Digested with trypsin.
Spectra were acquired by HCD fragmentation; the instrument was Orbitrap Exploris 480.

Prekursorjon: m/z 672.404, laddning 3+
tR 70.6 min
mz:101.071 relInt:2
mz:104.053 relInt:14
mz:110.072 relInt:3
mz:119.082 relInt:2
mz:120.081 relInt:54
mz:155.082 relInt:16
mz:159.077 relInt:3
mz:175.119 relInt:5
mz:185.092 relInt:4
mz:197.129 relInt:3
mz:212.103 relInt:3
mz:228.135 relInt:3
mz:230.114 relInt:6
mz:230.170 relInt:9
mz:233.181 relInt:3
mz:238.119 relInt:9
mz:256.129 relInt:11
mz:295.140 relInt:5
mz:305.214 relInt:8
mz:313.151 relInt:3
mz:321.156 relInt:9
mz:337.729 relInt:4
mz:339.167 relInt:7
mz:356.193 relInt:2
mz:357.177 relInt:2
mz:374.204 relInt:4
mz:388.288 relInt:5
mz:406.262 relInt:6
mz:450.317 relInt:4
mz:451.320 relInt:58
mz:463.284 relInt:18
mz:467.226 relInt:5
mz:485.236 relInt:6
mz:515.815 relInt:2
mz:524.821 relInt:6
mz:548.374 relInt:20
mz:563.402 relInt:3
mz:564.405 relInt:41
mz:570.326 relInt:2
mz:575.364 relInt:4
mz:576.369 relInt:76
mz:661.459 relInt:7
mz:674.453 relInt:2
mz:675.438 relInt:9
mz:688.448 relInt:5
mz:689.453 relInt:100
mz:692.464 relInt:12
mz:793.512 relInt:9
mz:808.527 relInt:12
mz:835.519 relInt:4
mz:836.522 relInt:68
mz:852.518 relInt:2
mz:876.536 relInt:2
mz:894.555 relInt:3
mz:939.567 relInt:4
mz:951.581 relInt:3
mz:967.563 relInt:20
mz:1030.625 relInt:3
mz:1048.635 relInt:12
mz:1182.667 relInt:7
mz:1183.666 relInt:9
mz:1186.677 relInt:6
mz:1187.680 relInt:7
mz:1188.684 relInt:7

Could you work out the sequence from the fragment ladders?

With m/z 672.404 and charge 3+, the precursor has a neutral mass of 2014.190 Da.

With water plus a proton (19.018) as the starting point, the y ladder from the C-terminus reads:
y1 451.320: +432.302 = K(+304.21)
y2 564.405: +113.085 = L/I
y3 692.464: +128.059 = Q
y4 793.512: +101.048 = T
y5 894.555: +101.043 = T
y6 951.581: +57.026 = G
y7 1048.635: +97.054 = P
Subtracting the last y ion from MH+: 966.56 = a gap, left open

b ladder (N-terminus first), start = proton (1.007):
b1 406.262: +405.255 = T with the terminal +304.21
b2 463.284: +57.022 = G
b3 576.369: +113.085 = L/I
b4 689.453: +113.084 = L/I
b5 836.522: +147.069 = F
b6 967.563: +131.041 = M

The match is the peptide [TMTpro]-TGIIFMPGTTQLK[TMTpro]. Its calculated mass is 2014.178 Da. Note that the steps do not separate L from I.

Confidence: confident, 99%
Labelled peaks:
ion	m/z
Q immonium	101.071
M immonium	104.053
F immonium	120.081
int(PG)	155.082
int(GT)	159.077
int(TQ-H2O)	212.103
int(TQ)	230.114
int(PGT-H2O)	238.119
int(PGT)	256.129
cleaved tag	305.214
int(PGTT)	357.177
b_1	406.262
y_1	451.320
b_2	463.284
int(PGTTQ)	485.236
y_7-H2O++	515.815
y_7++	524.821
a_3	548.374
y_2	564.405
b_3	576.369
a_4	661.459
y_3-H2O	674.453
y_3-NH3	675.438
b_4	689.453
y_3	692.464
y_4	793.512
a_5	808.527
b_5	836.522
y_5	894.555
a_6	939.567
y_6	951.581
b_6	967.563
y_7-H2O	1030.625
y_7	1048.635